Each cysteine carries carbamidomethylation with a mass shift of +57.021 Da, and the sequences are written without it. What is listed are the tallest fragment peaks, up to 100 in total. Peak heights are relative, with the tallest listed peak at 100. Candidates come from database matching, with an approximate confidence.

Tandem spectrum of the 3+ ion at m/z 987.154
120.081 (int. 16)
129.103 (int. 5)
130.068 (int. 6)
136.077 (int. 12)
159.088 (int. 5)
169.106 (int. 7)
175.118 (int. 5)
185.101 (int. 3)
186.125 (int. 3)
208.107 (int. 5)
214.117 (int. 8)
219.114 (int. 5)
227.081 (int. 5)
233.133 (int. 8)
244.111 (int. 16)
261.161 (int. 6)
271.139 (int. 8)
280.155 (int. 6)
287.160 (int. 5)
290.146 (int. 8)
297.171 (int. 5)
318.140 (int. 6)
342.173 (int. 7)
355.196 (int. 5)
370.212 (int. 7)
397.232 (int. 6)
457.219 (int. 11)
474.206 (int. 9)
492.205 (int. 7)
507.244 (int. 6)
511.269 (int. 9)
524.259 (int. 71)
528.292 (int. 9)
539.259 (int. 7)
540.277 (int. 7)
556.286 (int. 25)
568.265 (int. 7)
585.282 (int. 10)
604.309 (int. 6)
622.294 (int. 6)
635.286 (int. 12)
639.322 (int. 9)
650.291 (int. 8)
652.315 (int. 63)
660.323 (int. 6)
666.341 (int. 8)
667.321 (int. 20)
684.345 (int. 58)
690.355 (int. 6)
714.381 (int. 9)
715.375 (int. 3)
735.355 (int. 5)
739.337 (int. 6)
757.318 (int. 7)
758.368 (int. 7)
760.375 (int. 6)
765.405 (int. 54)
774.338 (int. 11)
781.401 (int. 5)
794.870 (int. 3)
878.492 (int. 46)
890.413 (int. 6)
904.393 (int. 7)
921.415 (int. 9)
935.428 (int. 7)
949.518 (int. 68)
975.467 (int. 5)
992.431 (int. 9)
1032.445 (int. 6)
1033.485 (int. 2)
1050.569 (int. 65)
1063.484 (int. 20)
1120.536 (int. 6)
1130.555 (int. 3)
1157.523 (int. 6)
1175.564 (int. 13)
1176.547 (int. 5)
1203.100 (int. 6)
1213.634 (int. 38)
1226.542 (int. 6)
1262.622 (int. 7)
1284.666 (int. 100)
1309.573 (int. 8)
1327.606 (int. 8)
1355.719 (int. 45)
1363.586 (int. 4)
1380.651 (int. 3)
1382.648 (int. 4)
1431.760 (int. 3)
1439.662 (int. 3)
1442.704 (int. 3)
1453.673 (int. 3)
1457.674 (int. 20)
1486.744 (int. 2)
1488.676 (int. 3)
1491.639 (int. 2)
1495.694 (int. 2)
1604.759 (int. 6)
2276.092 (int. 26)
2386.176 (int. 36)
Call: WGVNVQPYSGSPANFAAYTALLQPHDR, probability 99%
Matched intensity: 70%
Bond coverage: 18 of 26
From protein: Serine hydroxymethyltransferase (E5676_scaffold275G00690, A0A5A7SVK0)
Residues: 97-123
Observed mass: 2958.440 Da
Residues whose order the peaks leave open: W1-G2, V3-N4, Y8-S11, P12-N14, P24-H25
Assignments: 175.118 is y(1) | 290.146 is y(2) | 524.259 is y(4) | 652.315 is y(5) | 765.405 is y(6) | 878.492 is y(7) | 949.518 is y(8) | 1050.569 is y(9) | 1213.634 is y(10) | 1284.666 is y(11) | 1355.719 is y(12) | 2276.092 is y(21) | 244.111 is b(2) | 457.219 is b(4) | 556.286 is b(5) | 684.345 is b(6) | 781.401 is b(7) | 1175.564 is b(11) | 1457.674 is b(14) | 1604.759 is b(15) | 635.286 is y(5)-NH3 | 2386.176 is y(22)-H2O | 539.259 is b(5)-NH3 | 666.341 is b(6)-H2O | 667.321 is b(6)-NH3 | 1157.523 is b(11)-H2O | 1439.662 is b(14)-H2O | 528.292 is a(5) | 186.125 is internal VN-CO | 214.117 is internal VN | 219.114 is internal FA | 271.139 is internal GVN | 492.205 is internal PYSGS | 120.081 is immonium F | 136.077 is immonium Y

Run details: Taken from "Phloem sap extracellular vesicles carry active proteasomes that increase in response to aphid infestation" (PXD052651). Sample from Cucumis melo var. momordica. The study characterises the proteome of extracellular vesicles isolated from melon phloem sap and asks how it changes in response to aphid infestation. Vesicle samples from aphid-infested and non-infested plants were analysed; each run holds two pooled samples, with two runs per condition. The enzyme used for digestion was trypsin. Recorded on TripleTOF 5600.